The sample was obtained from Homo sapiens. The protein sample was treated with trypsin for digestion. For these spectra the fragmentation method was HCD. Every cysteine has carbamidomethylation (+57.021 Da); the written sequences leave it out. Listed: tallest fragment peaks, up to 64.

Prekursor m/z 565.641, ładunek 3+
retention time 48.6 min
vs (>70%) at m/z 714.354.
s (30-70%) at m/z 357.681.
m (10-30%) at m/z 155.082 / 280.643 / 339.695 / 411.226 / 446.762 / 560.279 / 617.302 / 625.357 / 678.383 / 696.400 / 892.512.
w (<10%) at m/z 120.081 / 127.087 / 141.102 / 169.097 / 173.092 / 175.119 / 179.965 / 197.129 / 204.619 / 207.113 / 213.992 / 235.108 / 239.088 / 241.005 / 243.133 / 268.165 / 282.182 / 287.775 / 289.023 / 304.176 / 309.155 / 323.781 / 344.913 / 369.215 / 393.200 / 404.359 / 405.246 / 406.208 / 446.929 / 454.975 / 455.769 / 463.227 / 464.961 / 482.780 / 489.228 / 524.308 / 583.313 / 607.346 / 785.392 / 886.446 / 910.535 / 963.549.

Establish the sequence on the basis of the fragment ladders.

Converting the precursor at m/z 565.641 (3+) to neutral mass gives 1693.901 Da.

For the y series, read from the C-terminus and start from water plus a proton (19.018):
y1 175.119: +156.101 = R
y(n) 406.208: +231.089 = a stretch of undetermined residues
y(n) 463.227: +57.019 = G
y(n) 560.279: +97.052 = P
y(n) 617.302: +57.023 = G
y(n) 714.354: +97.052 = P
y(n) 785.392: +71.038 = A
y(n) 886.446: +101.054 = T
Interval from the last y ion to the full peptide (MH+): 808.46 = a stretch of undetermined residues

b series (read from the N-terminus; start 1.007, a proton):
b2 169.097: +168.090 = maybe A + P; order not shown
b3 282.182: +113.085 = L/I
b4 411.226: +129.044 = E
b5 524.308: +113.082 = L/I
b6 625.357: +101.049 = T
b7 696.400: +71.043 = A
b9 910.535: +214.135 = maybe L/I + T; order not shown

From b 696.400, y 886.446 and the neutral mass: 113.07 = L/I

These singly charged ions give only part of the sequence: <gap 168.090>LELTALTAPGPG<gap 231.089>R. L is written for L/I.

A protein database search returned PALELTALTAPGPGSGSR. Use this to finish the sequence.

- PA: calculated 168.090, observed 168.090
- SGS: calculated 231.086, observed 231.089
Total: 1693.900 Da calculated, 1693.901 Da from the precursor.

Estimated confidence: confident
Peak annotations: [(175.119, "y(1)"), (406.208, "y(4)"), (463.227, "y(5)"), (560.279, "y(6)"), (280.643, "y(6)²⁺"), (617.302, "y(7)"), (309.155, "y(7)²⁺"), (714.354, "y(8)"), (357.681, "y(8)²⁺"), (785.392, "y(9)"), (393.200, "y(9)²⁺"), (886.446, "y(10)"), (169.097, "b(2)"), (282.182, "b(3)"), (411.226, "b(4)"), (524.308, "b(5)"), (625.357, "b(6)"), (696.400, "b(7)"), (910.535, "b(9)"), (607.346, "b(6)-H2O"), (678.383, "b(7)-H2O"), (892.512, "b(9)-H2O"), (963.549, "b(10)-H2O"), (141.102, "a(2)"), (127.087, "int. PG-CO"), (155.082, "int. PG"), (173.092, "int. TA"), (243.133, "int. LE")]